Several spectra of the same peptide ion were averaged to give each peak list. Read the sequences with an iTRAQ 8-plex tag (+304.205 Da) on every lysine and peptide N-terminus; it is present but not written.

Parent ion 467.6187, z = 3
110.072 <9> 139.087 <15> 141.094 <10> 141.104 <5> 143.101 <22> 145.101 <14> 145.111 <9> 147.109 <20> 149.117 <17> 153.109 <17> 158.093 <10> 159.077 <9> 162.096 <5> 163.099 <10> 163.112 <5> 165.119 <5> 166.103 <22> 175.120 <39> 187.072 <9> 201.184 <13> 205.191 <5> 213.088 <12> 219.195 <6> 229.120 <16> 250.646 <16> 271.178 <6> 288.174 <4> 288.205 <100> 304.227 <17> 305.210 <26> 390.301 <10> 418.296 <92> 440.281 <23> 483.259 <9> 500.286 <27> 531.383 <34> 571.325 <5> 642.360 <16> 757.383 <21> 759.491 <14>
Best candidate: LILDAAPDLR
Match probability: 0.99
Modifications: only the fixed ones
Elemental formula: C56[13C]7H109N16[15N]O18
From protein: Uncharacterized protein YhiI (yhiI, P37626)
Order not fixed by the main ion series: P7-D8
Explained peaks: y1 = 175.120 | y2 = 288.205 | y4 = 500.286 | y4++ = 250.646 | y5 = 571.325 | y6 = 642.360 | y7 = 757.383 | b1 = 418.296 | b2 = 531.383 | b4 = 759.491 | y1-NH3 = 158.093 | y2-NH3 = 271.178 | y4-NH3 = 483.259 | a1 = 390.301 | int. DA-CO = 159.077 | int. DA = 187.072 | int. PD = 213.088 | int. LD = 229.120 | whole tag = 305.210

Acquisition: Material from Escherichia coli was analysed. Fragmentation type: HCD.